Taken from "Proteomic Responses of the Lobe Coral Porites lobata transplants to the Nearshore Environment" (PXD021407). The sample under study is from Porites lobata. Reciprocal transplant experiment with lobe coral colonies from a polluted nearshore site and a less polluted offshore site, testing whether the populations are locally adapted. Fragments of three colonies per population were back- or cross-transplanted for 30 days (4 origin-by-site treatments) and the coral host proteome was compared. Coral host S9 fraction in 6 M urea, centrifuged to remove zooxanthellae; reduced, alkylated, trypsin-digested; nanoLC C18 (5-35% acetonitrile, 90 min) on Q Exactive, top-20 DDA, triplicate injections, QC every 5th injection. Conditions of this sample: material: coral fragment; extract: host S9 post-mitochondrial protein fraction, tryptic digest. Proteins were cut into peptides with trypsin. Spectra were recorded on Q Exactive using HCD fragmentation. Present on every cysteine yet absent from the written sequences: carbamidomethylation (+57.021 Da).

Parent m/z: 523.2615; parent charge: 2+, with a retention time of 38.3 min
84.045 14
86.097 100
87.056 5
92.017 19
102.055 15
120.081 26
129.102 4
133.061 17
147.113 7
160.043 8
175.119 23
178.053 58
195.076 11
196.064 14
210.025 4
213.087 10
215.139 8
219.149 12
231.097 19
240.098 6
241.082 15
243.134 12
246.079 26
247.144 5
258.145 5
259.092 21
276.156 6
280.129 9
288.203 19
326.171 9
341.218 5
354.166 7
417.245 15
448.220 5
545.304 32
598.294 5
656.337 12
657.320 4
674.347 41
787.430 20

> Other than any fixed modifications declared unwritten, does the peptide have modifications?
No modification to report.

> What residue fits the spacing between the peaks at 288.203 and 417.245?
Taking the difference yields 129.042, in agreement with glutamate (E), residue mass 129.043.

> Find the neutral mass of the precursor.
It comes to 1044.508 Da, via (m/z − 1.00728) × 2.

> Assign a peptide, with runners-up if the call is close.
EEIEQELR
Est. probability: 99%
Next best: none

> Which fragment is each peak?
- immonium E-18, 84.045
- immonium L/I, 86.097
- a1, 102.055
- y1, 175.119
- int(EI-28), 215.139
- a2, 231.097
- b2-18, 241.082
- int(EI), 243.134
- b2, 259.092
- y2, 288.203
- b3-18, 354.166
- y3, 417.245
- y4, 545.304
- y5-18, 656.337
- y5-17, 657.320
- y5, 674.347
- y6, 787.430

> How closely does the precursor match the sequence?
Error -0.3 ppm vs. calculated m/z 523.2617.

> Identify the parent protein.
14-3-3 domain-containing protein (PLOB_00047454, A0ABN8PS27), residues 83 to 90; the same sequence is also encoded elsewhere (other genes: 1).

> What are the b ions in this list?
b2.

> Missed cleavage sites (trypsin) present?
None.